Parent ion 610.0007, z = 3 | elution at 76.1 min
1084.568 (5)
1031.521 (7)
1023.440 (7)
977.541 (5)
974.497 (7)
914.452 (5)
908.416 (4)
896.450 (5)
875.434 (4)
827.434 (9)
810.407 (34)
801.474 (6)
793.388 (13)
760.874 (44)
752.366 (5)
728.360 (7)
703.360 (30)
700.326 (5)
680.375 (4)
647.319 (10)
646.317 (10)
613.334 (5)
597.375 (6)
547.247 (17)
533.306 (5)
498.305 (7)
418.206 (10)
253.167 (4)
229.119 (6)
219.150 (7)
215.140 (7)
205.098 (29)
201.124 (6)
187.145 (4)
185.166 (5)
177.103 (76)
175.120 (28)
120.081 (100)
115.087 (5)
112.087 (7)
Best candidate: LEGERDITLGFVD(-h2o)LLR
Match probability: 0.35
Alternatives: none of these (confidence 0.65)
Precursor neutral mass: 1826.980 Da
Assignments:
Imm-R-NH3: 112.087
Imm-F: 120.081
y1: 175.120
a2: 215.140
y4: 498.305
y5: 597.375
b6: 700.326
y7: 801.474
b8-H2O: 896.450
b8: 914.452
b10: 1084.568

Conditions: Cleaved with trypsin. Fragmentation: HCD.